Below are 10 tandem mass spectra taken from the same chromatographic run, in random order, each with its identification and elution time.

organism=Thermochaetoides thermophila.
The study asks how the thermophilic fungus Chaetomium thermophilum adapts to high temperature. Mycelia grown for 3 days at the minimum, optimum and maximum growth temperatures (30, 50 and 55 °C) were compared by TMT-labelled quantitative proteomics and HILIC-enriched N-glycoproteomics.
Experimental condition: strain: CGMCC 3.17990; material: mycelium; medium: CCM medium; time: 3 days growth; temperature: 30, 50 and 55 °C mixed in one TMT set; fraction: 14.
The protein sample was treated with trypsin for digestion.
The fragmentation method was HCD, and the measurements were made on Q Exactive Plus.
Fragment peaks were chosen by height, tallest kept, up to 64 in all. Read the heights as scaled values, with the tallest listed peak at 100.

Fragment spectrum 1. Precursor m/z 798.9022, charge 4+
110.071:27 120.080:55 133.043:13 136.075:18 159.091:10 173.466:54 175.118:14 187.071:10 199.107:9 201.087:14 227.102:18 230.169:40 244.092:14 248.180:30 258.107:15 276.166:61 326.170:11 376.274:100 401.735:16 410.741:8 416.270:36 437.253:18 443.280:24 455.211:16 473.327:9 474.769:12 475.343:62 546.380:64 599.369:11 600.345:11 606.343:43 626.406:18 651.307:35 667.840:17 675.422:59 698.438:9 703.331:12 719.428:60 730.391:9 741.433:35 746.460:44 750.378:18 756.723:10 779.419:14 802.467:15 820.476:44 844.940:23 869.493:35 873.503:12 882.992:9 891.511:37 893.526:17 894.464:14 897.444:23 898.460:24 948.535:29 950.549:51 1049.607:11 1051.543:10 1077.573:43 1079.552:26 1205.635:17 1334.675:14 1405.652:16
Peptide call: [+229.1629]-NVYITAGEQEC[+57.0215]FVDQC[+57.0215]VGFAEAVK[+229.1629]
Conf.: 90%
Alternatives: -
Peak assignments: 120.080 is imm. F | 133.043 is imm. C(cam) | 136.075 is imm. Y | 187.071 is GE internal | 201.087 is AE internal | 230.169 is cleaved tag | 244.092 is DQ internal | 258.107 is EQ internal | 376.274 is y1 | 443.280 is b2 | 475.343 is y2 | 546.380 is y3 | 606.343 is b3 | 675.422 is y4 | 719.428 is b4 | 746.460 is y5 | 802.467 is b5-H2O | 820.476 is b5 | 873.503 is b6-H2O | 891.511 is b6 | 893.526 is y6 | 948.535 is b7 | 950.549 is y7 | 1077.573 is b8 | 1205.635 is b9 | 1334.675 is b10
Recorded at 32.4 min

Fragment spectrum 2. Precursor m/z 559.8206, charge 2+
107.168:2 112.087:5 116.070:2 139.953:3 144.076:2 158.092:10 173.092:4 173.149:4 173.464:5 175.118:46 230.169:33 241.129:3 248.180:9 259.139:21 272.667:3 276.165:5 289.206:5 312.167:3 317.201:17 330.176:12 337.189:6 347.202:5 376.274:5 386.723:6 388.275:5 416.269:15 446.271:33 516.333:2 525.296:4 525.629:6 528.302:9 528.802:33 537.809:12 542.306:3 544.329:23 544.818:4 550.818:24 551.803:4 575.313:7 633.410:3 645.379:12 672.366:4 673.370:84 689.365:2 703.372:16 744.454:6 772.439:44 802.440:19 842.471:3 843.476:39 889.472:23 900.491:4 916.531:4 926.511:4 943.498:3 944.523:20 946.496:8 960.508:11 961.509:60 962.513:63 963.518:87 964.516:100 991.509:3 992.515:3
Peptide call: [+229.1629]-SVQEVATR
Conf.: 99%
Alternatives: -
Peak assignments: 112.087 is imm. R-NH3 | 158.092 is y1-NH3 | 173.092 is AT internal | 175.118 is y1 | 230.169 is cleaved tag | 259.139 is y2-NH3 | 276.165 is y2 | 289.206 is a1 | 317.201 is b1 | 330.176 is y3-NH3 | 347.202 is y3 | 388.275 is a2 | 416.269 is b2 | 446.271 is y4 | 516.333 is a3 | 544.329 is b3 | 550.818 is parent-H2O^2 | 575.313 is y5 | 645.379 is a4 | 673.370 is b4 | 703.372 is y6 | 772.439 is b5 | 802.440 is y7 | 843.476 is b6 | 916.531 is a7 | 926.511 is b7-H2O | 944.523 is b7
Recorded at 9.8 min

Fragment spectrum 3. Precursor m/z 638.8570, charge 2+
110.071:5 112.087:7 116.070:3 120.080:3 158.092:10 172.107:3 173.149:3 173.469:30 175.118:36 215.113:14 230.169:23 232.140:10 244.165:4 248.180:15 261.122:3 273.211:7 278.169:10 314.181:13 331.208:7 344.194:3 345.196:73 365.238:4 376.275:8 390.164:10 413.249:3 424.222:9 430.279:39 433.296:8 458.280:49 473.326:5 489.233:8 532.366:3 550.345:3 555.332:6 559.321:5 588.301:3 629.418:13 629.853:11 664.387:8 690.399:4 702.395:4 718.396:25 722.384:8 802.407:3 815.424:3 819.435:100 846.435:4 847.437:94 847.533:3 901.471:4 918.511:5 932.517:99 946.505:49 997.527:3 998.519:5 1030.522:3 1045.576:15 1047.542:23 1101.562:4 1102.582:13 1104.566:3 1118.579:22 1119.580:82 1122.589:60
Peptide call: [+229.1629]-DLPYEVVGR
Conf.: 99%
Alternatives: -
Peak assignments: 112.087 is imm. R-NH3 | 158.092 is y1-NH3 | 175.118 is y1 | 215.113 is y2-NH3 | 230.169 is cleaved tag | 232.140 is y2 | 261.122 is PY internal | 314.181 is y3-NH3 | 331.208 is y3 | 345.196 is b1 | 390.164 is PYE internal | 413.249 is y4-NH3 | 430.279 is y4 | 458.280 is b2 | 489.233 is PYEV internal | 555.332 is b3 | 559.321 is y5 | 588.301 is PYEVV internal | 629.853 is parent-H2O^2 | 690.399 is a4 | 718.396 is b4 | 722.384 is y6 | 802.407 is y7-NH3 | 819.435 is y7 | 847.437 is b5 | 918.511 is a6 | 932.517 is y8 | 946.505 is b6 | 1045.576 is b7
Recorded at 21.4 min

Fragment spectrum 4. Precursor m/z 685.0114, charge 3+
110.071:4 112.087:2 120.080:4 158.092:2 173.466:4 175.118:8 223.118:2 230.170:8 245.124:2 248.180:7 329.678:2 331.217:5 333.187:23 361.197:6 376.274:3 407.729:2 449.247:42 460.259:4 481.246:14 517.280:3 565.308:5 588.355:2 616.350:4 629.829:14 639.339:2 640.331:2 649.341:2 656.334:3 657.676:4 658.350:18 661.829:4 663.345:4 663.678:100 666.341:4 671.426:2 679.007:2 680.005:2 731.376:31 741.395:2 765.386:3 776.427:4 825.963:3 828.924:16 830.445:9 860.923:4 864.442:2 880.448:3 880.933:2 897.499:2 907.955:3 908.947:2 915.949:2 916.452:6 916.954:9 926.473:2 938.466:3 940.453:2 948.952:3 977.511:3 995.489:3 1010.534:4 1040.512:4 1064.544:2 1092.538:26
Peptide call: [+229.1629]-TEGVDVFDM[+15.9949]RPLDASR
Conf.: 99%
Alternatives: -
Peak assignments: 112.087 is imm. R-NH3 | 120.080 is imm. F | 158.092 is y1-NH3 | 175.118 is y1 | 230.170 is cleaved tag | 245.124 is y2-NH3 | 329.678 is y6^2 | 331.217 is b1 | 333.187 is y3 | 407.729 is y7^2 | 449.247 is y8-CH4SO^2 | 460.259 is b2 | 481.246 is y8^2 | 517.280 is b3 | 588.355 is a4 | 616.350 is b4 | 629.829 is y11-CH4SO^2 | 658.350 is y6 | 661.829 is y11^2 | 663.678 is parent-CH4SO^3 | 679.007 is parent-H2O^3 | 731.376 is b5 | 830.445 is b6 | 860.923 is b13^2 | 977.511 is b7 | 1064.544 is a8 | 1092.538 is b8
Recorded at 20.8 min

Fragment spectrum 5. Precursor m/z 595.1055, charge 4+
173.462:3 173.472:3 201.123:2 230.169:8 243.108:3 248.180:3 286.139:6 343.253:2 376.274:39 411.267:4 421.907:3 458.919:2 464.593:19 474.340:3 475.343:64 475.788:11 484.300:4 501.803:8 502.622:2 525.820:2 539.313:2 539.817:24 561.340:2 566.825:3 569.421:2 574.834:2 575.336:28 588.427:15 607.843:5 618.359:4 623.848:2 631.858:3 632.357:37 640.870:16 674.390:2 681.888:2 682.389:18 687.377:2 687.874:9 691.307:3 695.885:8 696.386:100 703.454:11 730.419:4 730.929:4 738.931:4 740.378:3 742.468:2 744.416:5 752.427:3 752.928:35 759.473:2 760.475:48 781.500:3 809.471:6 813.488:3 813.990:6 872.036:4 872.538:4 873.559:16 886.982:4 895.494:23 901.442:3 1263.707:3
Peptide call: [+229.1629]-K[+229.1629]AYEQANQLLGDIVK[+229.1629]
Conf.: 99%
Alternatives: -
Peak assignments: 230.169 is cleaved tag | 243.108 is NQ internal | 286.139 is LGD internal | 376.274 is y1 | 411.267 is b3^2 | 475.343 is y2 | 475.788 is b4^2 | 539.817 is b5^2 | 566.825 is b6-NH3^2 | 575.336 is b6^2 | 588.427 is y3 | 623.848 is b7-NH3^2 | 632.357 is b7^2 | 687.377 is b8-H2O^2 | 687.874 is b8-NH3^2 | 696.386 is b8^2 | 703.454 is y4 | 742.468 is y5-H2O | 744.416 is b9-NH3^2 | 752.928 is b9^2 | 760.475 is y5 | 809.471 is b10^2 | 873.559 is y6 | 886.982 is b12-NH3^2 | 895.494 is b12^2 | 1263.707 is b7
Recorded at 28.7 min

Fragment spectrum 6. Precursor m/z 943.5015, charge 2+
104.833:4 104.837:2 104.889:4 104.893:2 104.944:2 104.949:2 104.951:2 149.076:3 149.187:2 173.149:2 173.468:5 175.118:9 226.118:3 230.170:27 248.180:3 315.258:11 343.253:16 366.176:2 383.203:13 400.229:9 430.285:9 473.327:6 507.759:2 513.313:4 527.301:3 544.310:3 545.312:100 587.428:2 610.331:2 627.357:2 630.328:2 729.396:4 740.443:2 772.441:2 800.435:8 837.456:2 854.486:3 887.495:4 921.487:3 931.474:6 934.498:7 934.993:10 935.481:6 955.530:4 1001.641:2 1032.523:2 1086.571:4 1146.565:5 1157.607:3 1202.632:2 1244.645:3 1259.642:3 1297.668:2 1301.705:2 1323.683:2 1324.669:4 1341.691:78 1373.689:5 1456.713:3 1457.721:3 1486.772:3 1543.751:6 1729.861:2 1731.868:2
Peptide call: [+229.1629]-LSDPSAMTNLNLPQR
Conf.: 99%
Alternatives: -
Peak assignments: 175.118 is y1 | 226.118 is PQ internal | 230.170 is cleaved tag | 315.258 is a1 | 343.253 is b1 | 383.203 is y3-NH3 | 400.229 is y3 | 430.285 is b2 | 513.313 is y4 | 527.301 is b3-H2O | 545.312 is b3 | 610.331 is y5-NH3 | 627.357 is y5 | 729.396 is b5 | 740.443 is y6 | 772.441 is a6 | 800.435 is b6 | 837.456 is y7-NH3 | 854.486 is y7 | 931.474 is b7 | 934.498 is parent-H2O^2 | 934.993 is parent-NH3^2 | 955.530 is y8 | 1032.523 is b8 | 1086.571 is y9 | 1146.565 is b9 | 1157.607 is y10 | 1244.645 is y11 | 1259.642 is b10 | 1323.683 is y12-H2O | 1324.669 is y12-NH3 | 1341.691 is y12 | 1373.689 is b11 | 1456.713 is y13 | 1457.721 is y13 13C | 1486.772 is b12 | 1543.751 is y14
Recorded at 23.5 min

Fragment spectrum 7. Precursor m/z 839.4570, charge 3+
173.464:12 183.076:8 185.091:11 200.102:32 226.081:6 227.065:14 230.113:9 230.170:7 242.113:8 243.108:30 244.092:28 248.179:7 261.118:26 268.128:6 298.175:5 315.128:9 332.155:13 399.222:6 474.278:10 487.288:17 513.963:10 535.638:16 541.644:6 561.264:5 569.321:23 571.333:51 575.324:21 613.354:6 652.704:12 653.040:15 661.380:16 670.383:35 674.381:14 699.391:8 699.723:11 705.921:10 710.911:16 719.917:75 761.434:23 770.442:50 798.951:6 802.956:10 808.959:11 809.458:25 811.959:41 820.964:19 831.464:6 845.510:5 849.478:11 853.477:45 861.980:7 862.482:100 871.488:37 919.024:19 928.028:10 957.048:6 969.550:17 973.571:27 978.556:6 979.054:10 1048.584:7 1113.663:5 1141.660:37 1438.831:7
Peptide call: [+229.1629]-K[+229.1629]EEQPAPTVTTTITTGAAQN
Conf.: 99%
Alternatives: -
Peak assignments: 200.102 is AQ internal | 230.113 is TGA internal | 230.170 is cleaved tag | 243.108 is y2-H2O | 244.092 is y2-NH3 | 261.118 is y2 | 298.175 is PTV internal | 315.128 is y3-NH3 | 332.155 is y3 | 399.222 is PTVT internal | 487.288 is b4^2 | 561.264 is y6 | 571.333 is b6^2 | 661.380 is b8-H2O^2 | 670.383 is b8^2 | 710.911 is b9-H2O^2 | 719.917 is b9^2 | 761.434 is b10-H2O^2 | 770.442 is b10^2 | 811.959 is b11-H2O^2 | 820.964 is b11^2 | 845.510 is b3 | 862.482 is b12-H2O^2 | 871.488 is b12^2 | 919.024 is b13-H2O^2 | 928.028 is b13^2 | 969.550 is b14-H2O^2 | 973.571 is b4 | 978.556 is b14^2 | 979.054 is b14^2 13C | 1048.584 is b16-H2O^2 | 1113.663 is a6 | 1141.660 is b6 | 1438.831 is b9
Recorded at 16.2 min

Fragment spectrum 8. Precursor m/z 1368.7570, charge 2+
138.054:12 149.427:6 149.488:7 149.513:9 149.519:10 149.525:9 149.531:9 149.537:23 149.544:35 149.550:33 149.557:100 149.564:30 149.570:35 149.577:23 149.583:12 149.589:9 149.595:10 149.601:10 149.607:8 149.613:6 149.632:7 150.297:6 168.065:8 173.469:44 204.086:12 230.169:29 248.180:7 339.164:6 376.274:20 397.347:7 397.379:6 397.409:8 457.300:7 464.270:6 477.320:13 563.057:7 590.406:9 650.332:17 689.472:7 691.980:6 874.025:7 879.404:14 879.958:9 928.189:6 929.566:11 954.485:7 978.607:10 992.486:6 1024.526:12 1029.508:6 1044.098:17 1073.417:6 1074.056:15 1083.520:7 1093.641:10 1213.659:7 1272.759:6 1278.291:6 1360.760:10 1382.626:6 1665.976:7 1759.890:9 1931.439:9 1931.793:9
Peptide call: [+229.1629]-YAADNDLFFK[+229.1629]DFAAVITK[+229.1629]
Conf.: 99%
Alternatives: -
Peak assignments: 230.169 is cleaved tag | 376.274 is y1 | 464.270 is b2 | 477.320 is y2 | 590.406 is y3 | 650.332 is b4 | 689.472 is y4 | 879.404 is b6 | 879.958 is b11^2 | 929.566 is y12^2 | 978.607 is y7 | 992.486 is b7 | 1024.526 is b14^2 | 1044.098 is y14^2 | 1074.056 is b15^2 | 1093.641 is y8
Recorded at 34.7 min

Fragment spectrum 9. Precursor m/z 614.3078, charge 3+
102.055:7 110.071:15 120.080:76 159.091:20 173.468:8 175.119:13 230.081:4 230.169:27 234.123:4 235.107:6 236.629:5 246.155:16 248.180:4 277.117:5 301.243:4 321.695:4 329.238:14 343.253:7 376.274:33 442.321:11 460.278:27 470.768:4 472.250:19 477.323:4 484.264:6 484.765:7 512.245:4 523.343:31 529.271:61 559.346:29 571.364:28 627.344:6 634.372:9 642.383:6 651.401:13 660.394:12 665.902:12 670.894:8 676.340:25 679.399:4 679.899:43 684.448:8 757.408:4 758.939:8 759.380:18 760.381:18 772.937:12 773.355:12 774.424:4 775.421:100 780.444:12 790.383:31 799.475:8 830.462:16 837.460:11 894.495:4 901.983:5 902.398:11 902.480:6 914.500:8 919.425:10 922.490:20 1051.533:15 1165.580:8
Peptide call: [+229.1629]-VMVTDFENFGPEAR
Conf.: 99%
Alternatives: -
Peak assignments: 102.055 is imm. E | 120.080 is imm. F | 175.119 is y1 | 230.169 is cleaved tag | 236.629 is y4^2 | 246.155 is y2 | 277.117 is FE internal | 301.243 is a1 | 329.238 is b1 | 460.278 is b2 | 472.250 is y4 | 512.245 is y5-NH3 | 529.271 is y5 | 559.346 is b3 | 642.383 is b4-H2O | 660.394 is b4 | 676.340 is y6 | 757.408 is b5-H2O | 773.355 is y7-NH3 | 775.421 is b5 | 790.383 is y7 | 894.495 is a6 | 902.398 is y8-NH3 | 919.425 is y8 | 922.490 is b6 | 1051.533 is b7 | 1165.580 is b8
Further peaks fit a co-eluting peptide: [+229.1629]-LVELDDSK[+229.1629]WEEQFK[+229.1629], charge 4, m/z 614.09; its peaks: 376.274 is y1 | 442.321 is b2 | 523.343 is y2 | 571.364 is b3 | 651.401 is y3 | 684.448 is b4 | 780.444 is y4 | 799.475 is b5 | 914.500 is b6
Recorded at 29.3 min

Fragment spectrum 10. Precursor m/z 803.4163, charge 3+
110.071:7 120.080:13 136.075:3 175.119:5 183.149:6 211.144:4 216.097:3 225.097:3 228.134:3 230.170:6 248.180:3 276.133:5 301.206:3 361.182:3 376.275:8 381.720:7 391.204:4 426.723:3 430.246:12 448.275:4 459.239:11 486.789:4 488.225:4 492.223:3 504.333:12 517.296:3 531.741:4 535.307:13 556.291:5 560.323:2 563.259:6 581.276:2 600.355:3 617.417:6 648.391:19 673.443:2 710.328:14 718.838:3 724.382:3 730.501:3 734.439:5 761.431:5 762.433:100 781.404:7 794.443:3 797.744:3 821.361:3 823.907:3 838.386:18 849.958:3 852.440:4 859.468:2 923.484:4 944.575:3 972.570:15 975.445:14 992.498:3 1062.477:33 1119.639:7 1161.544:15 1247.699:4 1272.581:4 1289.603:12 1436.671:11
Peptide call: [+229.1629]-AFSLNPLFQVSHQFAMGER
Conf.: 99%
Alternatives: -
Peak assignments: 110.071 is imm. H | 120.080 is imm. F | 175.119 is y1 | 183.149 is PL-CO internal | 211.144 is PL internal | 225.097 is SH internal | 228.134 is LN internal | 230.170 is cleaved tag | 276.133 is FQ internal | 301.206 is b1 | 361.182 is y3 | 448.275 is b2 | 488.225 is y8^2 | 492.223 is y4 | 517.296 is b3-H2O | 531.741 is y9^2 | 535.307 is b3 | 563.259 is y5 | 581.276 is y10^2 | 648.391 is b4 | 710.328 is y6 | 718.838 is y12^2 | 734.439 is a5 | 762.433 is b5 | 797.744 is parent-NH3^3 | 821.361 is y7-NH3 | 823.907 is y14^2 | 838.386 is y7 | 849.958 is b13^2 | 944.575 is a7 | 972.570 is b7 | 975.445 is y8 | 1062.477 is y9 | 1119.639 is b8 | 1161.544 is y10 | 1247.699 is b9 | 1272.581 is y11-NH3 | 1289.603 is y11 | 1436.671 is y12
Recorded at 33.0 min